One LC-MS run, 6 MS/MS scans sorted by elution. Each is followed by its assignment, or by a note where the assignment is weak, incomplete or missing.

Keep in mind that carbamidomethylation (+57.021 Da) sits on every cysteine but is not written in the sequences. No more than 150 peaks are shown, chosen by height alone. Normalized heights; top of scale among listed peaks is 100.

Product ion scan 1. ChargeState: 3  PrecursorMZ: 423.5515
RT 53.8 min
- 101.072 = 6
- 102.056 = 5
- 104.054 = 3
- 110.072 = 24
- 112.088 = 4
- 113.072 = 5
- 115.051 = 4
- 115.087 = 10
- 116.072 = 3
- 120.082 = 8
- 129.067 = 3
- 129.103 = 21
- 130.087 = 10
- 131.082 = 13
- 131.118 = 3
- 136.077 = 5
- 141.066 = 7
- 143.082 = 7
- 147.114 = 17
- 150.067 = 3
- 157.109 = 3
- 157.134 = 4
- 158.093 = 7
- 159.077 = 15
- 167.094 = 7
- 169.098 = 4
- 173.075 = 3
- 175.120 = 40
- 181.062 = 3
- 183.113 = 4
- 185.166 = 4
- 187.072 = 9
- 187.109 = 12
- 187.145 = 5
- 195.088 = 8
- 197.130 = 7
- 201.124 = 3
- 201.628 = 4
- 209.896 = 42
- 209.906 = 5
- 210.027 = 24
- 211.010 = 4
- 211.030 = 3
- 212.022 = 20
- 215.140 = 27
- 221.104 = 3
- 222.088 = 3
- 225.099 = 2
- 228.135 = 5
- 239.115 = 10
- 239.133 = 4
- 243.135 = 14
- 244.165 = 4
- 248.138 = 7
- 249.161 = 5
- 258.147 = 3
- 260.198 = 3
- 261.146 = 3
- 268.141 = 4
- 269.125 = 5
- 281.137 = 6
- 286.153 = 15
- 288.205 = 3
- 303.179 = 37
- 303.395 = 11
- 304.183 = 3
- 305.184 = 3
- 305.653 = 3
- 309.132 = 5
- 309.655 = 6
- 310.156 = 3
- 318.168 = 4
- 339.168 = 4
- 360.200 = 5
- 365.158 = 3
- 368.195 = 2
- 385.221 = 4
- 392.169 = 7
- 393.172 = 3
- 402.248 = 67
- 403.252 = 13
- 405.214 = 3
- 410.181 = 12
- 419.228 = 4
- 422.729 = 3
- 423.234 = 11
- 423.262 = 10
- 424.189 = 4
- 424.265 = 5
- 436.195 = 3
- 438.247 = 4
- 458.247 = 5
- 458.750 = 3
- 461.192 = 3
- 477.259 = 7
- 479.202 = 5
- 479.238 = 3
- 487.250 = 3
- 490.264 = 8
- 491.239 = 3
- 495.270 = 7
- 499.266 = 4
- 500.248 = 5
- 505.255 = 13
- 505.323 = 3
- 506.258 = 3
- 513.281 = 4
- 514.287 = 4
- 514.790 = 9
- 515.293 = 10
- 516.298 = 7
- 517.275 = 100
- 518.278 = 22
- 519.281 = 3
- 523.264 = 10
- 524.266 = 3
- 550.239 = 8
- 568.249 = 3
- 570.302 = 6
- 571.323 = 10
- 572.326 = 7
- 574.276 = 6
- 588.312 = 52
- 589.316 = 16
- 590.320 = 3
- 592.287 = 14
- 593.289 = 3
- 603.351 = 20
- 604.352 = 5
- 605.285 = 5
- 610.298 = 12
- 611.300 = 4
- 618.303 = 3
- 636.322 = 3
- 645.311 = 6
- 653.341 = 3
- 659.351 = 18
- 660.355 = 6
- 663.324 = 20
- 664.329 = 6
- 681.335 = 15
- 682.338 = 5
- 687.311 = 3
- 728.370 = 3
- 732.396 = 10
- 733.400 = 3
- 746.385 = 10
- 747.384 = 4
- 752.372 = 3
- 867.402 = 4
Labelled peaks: y1 = 175.12; y2 = 303.18; y3 = 402.25; y3²⁺ = 201.63; y4 = 517.28; y5 = 588.31; y6 = 659.35; y7 = 746.39; b2 = 115.05; b4 = 309.13; b5 = 410.18; b6 = 523.26; b7 = 610.30; b7²⁺ = 305.65; b8 = 681.34; b9 = 752.37; b10 = 867.40; y1-H2O = 157.11; y1-NH3 = 158.09; y2-NH3 = 286.15; y3-NH3 = 385.22; y4-H2O = 499.27; y4-NH3 = 500.25; y5-H2O = 570.30; y7-H2O = 728.37; b5-H2O = 392.17; b6-H2O = 505.26; b7-H2O = 592.29; b8-H2O = 663.32; a4 = 281.14; a6 = 495.27; a8 = 653.34; internal AA-CO = 115.09; internal SA-CO = 131.08; internal SA-H2O = 141.07; internal AA = 143.08; internal SA = 159.08; internal GH-CO = 167.09; internal IS-H2O = 183.11; internal AD = 187.07; internal TI-CO = 187.15; internal GH = 195.09; internal TI-H2O = 197.13; internal IS = 201.12; internal TI = 215.14; internal HT-H2O = 221.10; internal VQ = 228.14; internal HT = 239.12; immonium Q = 101.07; immonium H = 110.07; immonium R-NH3 = 112.09; y2 13C = 304.18; b5-H2O 13C = 393.17; y3 13C = 403.25; b6-H2O 13C = 506.26; y4 13C = 518.28; y4 13C2 = 519.28; b6 13C = 524.27; y5 13C = 589.32; y5 13C2 = 590.32; b7-H2O 13C = 593.29; b7 13C = 611.30; y6 13C = 660.36; b8-H2O 13C = 664.33; b8 13C = 682.34; y7 13C = 747.38
Ranking:
#1 GGGHTISAADVQR (prob. 0.99)

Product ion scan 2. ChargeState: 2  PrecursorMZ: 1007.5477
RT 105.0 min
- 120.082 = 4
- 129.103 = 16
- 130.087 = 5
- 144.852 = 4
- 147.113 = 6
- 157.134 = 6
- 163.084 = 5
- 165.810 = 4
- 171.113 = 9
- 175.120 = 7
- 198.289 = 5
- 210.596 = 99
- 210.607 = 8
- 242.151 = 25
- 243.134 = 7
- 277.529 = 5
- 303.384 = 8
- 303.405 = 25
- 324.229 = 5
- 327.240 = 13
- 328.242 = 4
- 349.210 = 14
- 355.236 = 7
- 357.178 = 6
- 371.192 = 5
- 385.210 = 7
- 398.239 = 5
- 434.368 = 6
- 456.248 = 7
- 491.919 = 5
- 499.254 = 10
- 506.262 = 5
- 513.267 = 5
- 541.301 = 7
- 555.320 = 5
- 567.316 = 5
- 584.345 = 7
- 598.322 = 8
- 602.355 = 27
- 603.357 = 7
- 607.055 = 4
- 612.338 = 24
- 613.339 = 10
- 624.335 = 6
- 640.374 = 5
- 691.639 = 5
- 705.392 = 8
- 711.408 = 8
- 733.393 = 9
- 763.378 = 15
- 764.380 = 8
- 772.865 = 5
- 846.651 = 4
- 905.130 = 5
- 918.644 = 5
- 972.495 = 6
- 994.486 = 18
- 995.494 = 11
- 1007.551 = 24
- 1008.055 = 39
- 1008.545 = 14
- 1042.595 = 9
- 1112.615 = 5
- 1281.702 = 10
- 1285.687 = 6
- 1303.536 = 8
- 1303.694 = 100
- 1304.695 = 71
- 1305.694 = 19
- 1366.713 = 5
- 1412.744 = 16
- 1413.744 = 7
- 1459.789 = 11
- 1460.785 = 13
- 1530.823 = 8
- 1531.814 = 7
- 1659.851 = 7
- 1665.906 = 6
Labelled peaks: y1 = 147.11; y3 = 349.21; y6 = 602.36; y10 = 994.49; y13 = 1303.69; y15 = 1459.79; y16 = 1530.82; y17 = 1659.85; b2 = 171.11; b3 = 242.15; b4 = 355.24; b6 = 555.32; b7 = 612.34; b8 = 711.41; b15 = 1412.74; b18 = 1665.91; y1-H2O = 129.10; y1-NH3 = 130.09; y6-H2O = 584.35; y13-H2O = 1285.69; a4 = 327.24; parent²⁺ = 1007.55; internal IE = 243.13; internal EAGV = 357.18; internal IEAG = 371.19; internal AAIE = 385.21; a4 13C = 328.24; y6 13C = 603.36; b7 13C = 613.34; y10 13C = 995.49; parent²⁺ 13C = 1008.06; y13 13C = 1304.70; y13 13C2 = 1305.69; b15 13C = 1413.74; y15 13C = 1460.79; y16 13C = 1531.81
Ranking:
#1 VAAIEAGVPIVPGTDGPVTTK with a sodium ion in place of a proton (+21.982 Da); the site is not settled (prob. 0.90)

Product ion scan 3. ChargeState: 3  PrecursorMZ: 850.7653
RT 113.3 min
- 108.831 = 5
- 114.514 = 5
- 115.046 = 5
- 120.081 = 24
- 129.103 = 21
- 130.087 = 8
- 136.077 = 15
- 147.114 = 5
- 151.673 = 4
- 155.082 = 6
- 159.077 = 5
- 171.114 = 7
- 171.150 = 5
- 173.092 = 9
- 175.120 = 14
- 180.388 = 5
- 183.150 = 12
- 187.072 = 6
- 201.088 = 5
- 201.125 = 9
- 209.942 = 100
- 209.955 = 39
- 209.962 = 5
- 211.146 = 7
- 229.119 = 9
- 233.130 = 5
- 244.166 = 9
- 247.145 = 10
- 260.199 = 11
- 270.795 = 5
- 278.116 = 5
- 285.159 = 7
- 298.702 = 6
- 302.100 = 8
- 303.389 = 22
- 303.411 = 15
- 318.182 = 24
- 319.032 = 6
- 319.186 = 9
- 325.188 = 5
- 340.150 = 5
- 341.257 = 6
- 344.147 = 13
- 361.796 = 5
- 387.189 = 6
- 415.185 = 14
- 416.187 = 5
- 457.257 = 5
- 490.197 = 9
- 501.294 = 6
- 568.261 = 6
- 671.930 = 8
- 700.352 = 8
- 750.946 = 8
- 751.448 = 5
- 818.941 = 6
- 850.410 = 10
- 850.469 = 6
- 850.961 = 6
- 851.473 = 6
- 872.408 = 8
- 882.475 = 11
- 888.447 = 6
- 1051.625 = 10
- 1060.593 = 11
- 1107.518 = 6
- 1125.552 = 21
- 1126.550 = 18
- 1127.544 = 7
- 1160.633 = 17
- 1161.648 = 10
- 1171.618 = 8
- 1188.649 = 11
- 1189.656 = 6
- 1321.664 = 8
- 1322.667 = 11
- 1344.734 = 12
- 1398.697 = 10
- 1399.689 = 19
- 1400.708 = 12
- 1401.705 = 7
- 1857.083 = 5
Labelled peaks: y1 = 147.11; y2 = 260.20; y9 = 1060.59; y10 = 1188.65; y12 = 1344.73; b2 = 229.12; b3 = 344.15; b4 = 415.19; y1-H2O = 129.10; y1-NH3 = 130.09; y10-NH3 = 1171.62; a2 = 201.13; a4 = 387.19; immonium Y = 136.08; b4 13C = 416.19; y10 13C = 1189.66
Ranking:
#1 LDDAIEAADYQGVQIVETKDDLK as its M+1 isotope (prob. 0.90)

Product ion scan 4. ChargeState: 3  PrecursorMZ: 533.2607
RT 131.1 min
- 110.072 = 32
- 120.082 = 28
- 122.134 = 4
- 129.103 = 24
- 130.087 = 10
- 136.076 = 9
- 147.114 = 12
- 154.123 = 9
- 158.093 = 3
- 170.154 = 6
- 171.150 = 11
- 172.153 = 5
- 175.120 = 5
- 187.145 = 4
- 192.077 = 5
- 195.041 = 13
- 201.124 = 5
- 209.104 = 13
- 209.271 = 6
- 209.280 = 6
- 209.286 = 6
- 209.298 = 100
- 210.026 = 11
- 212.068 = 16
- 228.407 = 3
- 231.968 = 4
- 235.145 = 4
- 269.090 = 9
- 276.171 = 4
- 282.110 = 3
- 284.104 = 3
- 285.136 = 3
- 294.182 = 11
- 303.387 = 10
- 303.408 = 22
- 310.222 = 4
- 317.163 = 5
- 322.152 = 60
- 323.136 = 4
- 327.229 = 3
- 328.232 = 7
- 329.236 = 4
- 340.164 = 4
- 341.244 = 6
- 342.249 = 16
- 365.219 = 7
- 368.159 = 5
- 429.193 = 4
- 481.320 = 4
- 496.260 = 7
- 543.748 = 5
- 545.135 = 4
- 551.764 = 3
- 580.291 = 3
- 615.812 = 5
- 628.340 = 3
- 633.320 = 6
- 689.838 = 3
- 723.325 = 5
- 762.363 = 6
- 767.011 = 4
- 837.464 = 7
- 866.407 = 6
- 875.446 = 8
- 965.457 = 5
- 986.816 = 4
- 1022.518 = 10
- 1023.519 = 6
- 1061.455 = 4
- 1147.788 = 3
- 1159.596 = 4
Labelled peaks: y1 = 147.11; y2 = 294.18; y3 = 365.22; y4 = 496.26; y5 = 633.32; y5²⁺ = 317.16; y6 = 762.36; y7 = 875.45; y8 = 1022.52; y9²⁺ = 580.29; y10²⁺ = 615.81; b2 = 212.07; b3 = 269.09; b4 = 368.16; b7 = 723.33; b9 = 965.46; b10²⁺ = 551.76; y1-H2O = 129.10; y1-NH3 = 130.09; y2-H2O = 276.17; b2-NH3 = 195.04; a4 = 340.16; immonium H = 110.07; immonium F = 120.08; y8 13C = 1023.52
Ranking:
#1 N[Ammonia-loss]NGVAHFLEHMAFK (prob. 0.35)
#2 NN[Ammonia-loss]GVAHFLEHMAFK (prob. 0.35)
#3 something else (prob. 0.30)
These differ only in where the modification sits.

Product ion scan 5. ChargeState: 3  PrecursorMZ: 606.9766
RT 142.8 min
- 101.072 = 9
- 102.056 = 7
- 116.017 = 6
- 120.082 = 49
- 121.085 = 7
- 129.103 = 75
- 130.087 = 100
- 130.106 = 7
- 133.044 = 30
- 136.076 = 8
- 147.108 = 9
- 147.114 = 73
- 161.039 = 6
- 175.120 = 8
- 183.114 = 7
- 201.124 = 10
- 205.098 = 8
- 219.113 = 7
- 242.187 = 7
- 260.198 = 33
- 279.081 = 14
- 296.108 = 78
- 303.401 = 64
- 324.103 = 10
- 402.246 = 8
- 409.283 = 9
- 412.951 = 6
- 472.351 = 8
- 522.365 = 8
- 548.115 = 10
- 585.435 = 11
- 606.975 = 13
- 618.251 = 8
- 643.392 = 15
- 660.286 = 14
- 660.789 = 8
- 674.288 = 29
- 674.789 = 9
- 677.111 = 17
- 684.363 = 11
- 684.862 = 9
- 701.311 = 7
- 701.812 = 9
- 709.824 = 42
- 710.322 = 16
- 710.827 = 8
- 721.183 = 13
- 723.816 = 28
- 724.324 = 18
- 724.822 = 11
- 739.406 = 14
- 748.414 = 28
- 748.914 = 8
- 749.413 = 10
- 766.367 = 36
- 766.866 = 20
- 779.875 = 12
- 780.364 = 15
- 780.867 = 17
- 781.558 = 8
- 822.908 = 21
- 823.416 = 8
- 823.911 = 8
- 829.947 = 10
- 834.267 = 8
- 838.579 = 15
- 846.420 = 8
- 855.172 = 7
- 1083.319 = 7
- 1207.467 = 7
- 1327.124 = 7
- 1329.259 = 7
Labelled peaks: y1 = 147.11; y2 = 260.20; y4 = 472.35; y5 = 585.44; y7 = 781.56; y8 = 838.58; y13²⁺ = 748.41; y14²⁺ = 829.95; b2 = 324.10; b5 = 721.18; b6 = 834.27; y1-H2O = 129.10; y1-NH3 = 130.09; y2-H2O = 242.19; y13-H2O²⁺ = 739.41; a1 = 133.04; a2 = 296.11; parent³⁺ = 606.98; internal FG = 205.10; internal PVLV = 409.28; internal PVLVI = 522.37; immonium E = 102.06; immonium F = 120.08; immonium Y = 136.08; immonium F 13C = 121.09; y1-H2O 13C = 130.11; y13²⁺ 13C = 748.91; y13²⁺ 13C2 = 749.41
Ranking:
#1 CYTEEIFGPVLVILK with a calcium ion in place of two protons (+37.947 Da) (unlocalised) (prob. 0.90)

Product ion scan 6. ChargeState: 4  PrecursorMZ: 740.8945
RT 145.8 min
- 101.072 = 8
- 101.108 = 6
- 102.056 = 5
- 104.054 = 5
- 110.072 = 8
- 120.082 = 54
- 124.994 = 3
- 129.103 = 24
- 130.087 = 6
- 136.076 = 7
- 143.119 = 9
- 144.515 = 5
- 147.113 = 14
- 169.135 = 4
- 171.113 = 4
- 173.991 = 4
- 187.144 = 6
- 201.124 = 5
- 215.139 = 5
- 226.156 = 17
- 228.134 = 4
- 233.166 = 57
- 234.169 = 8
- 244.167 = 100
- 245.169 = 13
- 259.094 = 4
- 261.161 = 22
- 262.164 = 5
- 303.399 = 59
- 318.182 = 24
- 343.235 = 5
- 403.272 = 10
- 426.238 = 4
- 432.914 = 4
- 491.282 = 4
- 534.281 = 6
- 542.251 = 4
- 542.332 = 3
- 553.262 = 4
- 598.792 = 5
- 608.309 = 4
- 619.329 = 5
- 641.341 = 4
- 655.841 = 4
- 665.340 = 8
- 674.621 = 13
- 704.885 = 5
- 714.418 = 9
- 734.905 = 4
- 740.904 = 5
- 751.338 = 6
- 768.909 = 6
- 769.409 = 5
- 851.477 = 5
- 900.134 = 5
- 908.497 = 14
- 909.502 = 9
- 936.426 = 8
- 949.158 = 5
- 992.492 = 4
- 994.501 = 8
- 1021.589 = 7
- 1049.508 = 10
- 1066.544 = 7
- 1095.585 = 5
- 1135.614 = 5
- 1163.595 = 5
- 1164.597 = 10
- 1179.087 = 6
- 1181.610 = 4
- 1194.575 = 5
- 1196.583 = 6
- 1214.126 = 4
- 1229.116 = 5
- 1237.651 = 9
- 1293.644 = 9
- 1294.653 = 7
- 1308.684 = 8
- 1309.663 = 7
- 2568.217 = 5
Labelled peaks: y1 = 147.11; y2 = 244.17; y3 = 343.24; y5 = 542.33; y7 = 714.42; y8 = 851.48; y8²⁺ = 426.24; y9 = 908.50; y10 = 1021.59; y12 = 1237.65; y12²⁺ = 619.33; y13 = 1308.68; y15²⁺ = 768.91; y25³⁺ = 900.13; y26³⁺ = 949.16; b2 = 261.16; b3 = 318.18; b10 = 1196.58; b10²⁺ = 598.79; b11 = 1309.66; y1-H2O = 129.10; y1-NH3 = 130.09; y2-H2O = 226.16; b8-NH3 = 936.43; a2 = 233.17; internal GI-CO = 143.12; internal GI = 171.11; internal TL-CO = 187.14; internal TL = 215.14; immonium Q = 101.07; immonium K = 101.11; immonium E = 102.06; immonium H = 110.07; immonium F = 120.08; a2 13C = 234.17; y2 13C = 245.17; b2 13C = 262.16; y15²⁺ 13C = 769.41; y9 13C = 909.50
Ranking:
#1 IFGIQSFCKDLLEVADTLGHATQAVPK as its M+2 isotope (prob. 0.99)

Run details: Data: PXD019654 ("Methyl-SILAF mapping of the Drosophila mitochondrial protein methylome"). Source species: Drosophila melanogaster. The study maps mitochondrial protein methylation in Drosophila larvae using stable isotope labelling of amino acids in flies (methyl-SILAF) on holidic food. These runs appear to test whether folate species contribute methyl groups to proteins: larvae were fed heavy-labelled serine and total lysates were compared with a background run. Peptides were produced with trypsin as the protease. Fragment ions were generated by HCD.